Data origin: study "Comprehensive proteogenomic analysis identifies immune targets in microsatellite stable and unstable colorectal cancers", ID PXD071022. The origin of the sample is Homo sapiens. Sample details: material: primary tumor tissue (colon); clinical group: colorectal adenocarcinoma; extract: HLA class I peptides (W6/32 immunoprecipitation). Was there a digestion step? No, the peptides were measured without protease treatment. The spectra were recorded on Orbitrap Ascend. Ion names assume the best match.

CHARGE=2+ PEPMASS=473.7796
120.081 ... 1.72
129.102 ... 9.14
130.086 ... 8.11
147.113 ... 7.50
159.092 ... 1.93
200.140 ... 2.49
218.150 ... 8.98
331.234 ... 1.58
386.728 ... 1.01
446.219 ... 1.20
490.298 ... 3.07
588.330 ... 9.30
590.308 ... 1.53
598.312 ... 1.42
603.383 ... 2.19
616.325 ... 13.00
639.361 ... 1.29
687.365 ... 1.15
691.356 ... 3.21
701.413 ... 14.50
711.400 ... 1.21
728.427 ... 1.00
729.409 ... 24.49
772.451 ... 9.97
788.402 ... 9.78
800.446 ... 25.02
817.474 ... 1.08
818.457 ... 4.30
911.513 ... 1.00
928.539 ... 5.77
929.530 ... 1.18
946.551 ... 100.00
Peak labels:
* 946.551 = p
* 800.446 = b8
* 729.409 = b7
* 701.413 = a7
* 616.325 = b6
* 772.451 = a8
* 588.330 = a6
* 129.102 = y1-18
* 218.150 = y2
* 130.086 = y1-17
* 147.113 = y1
* 200.140 = y2-18
* 331.234 = y3
* 598.312 = b6-18
* 711.400 = b7-18
* 446.219 = b4
Top hit: GTMRGIIAK, confident
Modifications: none; Chemical formula: C40H75N13O11S; Calculated monoisotopic mass: 945.5430 Da; Precursor error: +1.8 ppm; Species: Homo sapiens